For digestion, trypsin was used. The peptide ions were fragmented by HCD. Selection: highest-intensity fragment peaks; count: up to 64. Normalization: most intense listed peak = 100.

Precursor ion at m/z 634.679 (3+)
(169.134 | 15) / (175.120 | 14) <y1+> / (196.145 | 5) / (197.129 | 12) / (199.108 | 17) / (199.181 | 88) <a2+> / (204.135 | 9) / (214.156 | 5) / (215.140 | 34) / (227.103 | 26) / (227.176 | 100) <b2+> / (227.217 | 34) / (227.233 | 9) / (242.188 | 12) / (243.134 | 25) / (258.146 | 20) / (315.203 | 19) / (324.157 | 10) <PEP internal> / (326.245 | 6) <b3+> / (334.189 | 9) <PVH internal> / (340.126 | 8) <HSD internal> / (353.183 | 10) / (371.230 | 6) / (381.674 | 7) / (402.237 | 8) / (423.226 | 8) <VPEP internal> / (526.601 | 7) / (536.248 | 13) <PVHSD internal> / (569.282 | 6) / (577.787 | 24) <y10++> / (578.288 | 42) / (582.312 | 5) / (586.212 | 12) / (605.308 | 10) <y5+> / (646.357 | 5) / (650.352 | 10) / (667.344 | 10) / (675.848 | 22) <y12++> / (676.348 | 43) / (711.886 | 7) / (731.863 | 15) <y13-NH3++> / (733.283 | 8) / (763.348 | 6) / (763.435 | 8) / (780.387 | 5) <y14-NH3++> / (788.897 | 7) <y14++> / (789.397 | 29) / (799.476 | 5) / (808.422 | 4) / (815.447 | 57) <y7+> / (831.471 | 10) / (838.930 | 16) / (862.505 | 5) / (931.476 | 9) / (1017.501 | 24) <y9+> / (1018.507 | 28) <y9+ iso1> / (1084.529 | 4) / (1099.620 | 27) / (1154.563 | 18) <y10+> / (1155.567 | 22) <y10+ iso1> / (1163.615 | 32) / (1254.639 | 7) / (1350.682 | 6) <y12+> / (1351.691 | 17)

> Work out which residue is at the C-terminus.
Arginine, R.

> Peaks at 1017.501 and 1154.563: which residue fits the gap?
Observed difference: 137.062. Matching residue: histidine (H). Residue mass: 137.059.

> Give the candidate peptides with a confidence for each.
1) ILVPEPVHSDPLGLMER | very high, 99%

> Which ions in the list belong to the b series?
b2 and b3.

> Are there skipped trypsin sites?
None.